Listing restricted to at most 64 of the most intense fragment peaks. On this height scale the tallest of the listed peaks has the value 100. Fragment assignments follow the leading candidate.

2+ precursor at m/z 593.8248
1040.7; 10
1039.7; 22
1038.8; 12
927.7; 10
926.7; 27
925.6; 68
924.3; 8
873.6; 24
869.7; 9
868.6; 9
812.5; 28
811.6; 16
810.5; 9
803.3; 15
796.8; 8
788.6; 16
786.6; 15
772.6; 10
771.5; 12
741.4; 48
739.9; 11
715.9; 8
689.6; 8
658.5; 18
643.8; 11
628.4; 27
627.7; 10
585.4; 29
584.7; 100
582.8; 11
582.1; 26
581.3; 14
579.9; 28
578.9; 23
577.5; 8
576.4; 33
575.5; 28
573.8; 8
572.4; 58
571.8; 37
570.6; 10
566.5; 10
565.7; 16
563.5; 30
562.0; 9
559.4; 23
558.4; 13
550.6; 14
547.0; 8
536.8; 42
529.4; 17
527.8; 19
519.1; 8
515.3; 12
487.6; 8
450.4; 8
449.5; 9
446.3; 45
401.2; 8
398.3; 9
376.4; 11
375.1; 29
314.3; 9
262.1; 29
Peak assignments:
  584.7 parent-H2O²⁺
  925.6 b10
  741.4 b8
  446.3 y4
  536.8 y11²⁺
  375.1 y3
  262.1 y2
  812.5 b9
  926.7 b10 isotope
  628.4 b7
  873.6 y8
  559.4 y5
  658.5 y6
  529.4 b6
  786.6 y7
  314.3 b4
  401.2 b5
Call: (+43.01)-AAGASQVIAIDK
ID confidence: 90%
Alternatives: none close
Mods: carbamylation on the N-terminus | Mass error: -0.3 ppm | Backbone bonds with an ion: 8 of 11 | From protein: L-threonine 3-dehydrogenase (tdh, O31776) | Organism: Bacillus subtilis | Observed mass: 1185.635 Da

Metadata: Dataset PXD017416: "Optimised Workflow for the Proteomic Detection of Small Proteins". The biological source of the sample is Bacillus subtilis subsp. subtilis str. 168. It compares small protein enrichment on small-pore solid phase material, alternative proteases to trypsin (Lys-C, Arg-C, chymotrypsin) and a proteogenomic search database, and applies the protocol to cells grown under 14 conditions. Enzyme: trypsin. Fragmented using CID. MS2 resolution: low (0.5 m/z tolerance).